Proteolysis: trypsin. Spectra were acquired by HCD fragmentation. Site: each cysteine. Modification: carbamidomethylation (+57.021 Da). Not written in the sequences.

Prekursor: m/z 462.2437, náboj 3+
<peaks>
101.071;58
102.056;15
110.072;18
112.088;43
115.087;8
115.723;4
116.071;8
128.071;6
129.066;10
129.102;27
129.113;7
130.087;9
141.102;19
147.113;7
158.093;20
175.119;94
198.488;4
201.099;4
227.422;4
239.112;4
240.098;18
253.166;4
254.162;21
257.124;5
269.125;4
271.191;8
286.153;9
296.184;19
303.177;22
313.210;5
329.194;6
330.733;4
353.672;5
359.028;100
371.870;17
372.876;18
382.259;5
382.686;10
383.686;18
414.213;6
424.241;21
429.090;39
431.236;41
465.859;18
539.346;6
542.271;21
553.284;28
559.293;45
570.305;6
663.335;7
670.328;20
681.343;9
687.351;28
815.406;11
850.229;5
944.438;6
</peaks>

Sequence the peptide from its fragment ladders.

The uncharged mass of the precursor at m/z 462.2437 (3+) is 1383.709 Da.

Here is the y series, read from the C-terminus and starting from water plus a proton (19.018):
y1 175.119: +156.101 = R
y2 303.177: +128.058 = Q
y3 431.236: +128.059 = Q
y4 559.293: +128.057 = Q
y5 687.351: +128.058 = Q
y6 815.406: +128.055 = Q
y7 944.438: +129.032 = E
What remains between the final y ion and the whole peptide (MH+)? 440.28 = a stretch that the mass alone does not identify

Series: b; read from: N-terminus; start: a proton (1.007):
b2 313.210: +312.203 = possibly R + R
b4 570.305: +257.095 = perhaps C(+57.02) + P, or E + Q (order unknown)

Given the precursor mass, the b ion at 313.210 and the y ion at 944.438 break bonds that are 128.08 apart: Q

Together the steps give {312.203}QEQQQQQR, with each open stretch written as its mass.

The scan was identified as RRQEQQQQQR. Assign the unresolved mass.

RR accounts for the 312.203 gap (calc. 312.202).
Calculated mass 1383.708 Da; observed 1383.709 Da.

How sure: 99%
Matched peaks: 175.12 y1, 101.07 Imm-Q, 559.29 y4, 112.09 Imm-R-NH3, 431.24 y3, 687.35 y5, 553.28 b4-NH3, 303.18 y2, 542.27 y4-NH3, 424.24 b3-NH3, 670.33 y5-NH3, 158.09 y1-NH3, 296.18 b2-NH3, 102.06 Imm-E, 815.41 y6, 286.15 y2-NH3, 681.34 b5-NH3, 129.11 a1, 570.31 b4, 414.21 y3-NH3, 944.44 y7, 257.12 QQ internal, 313.21 b2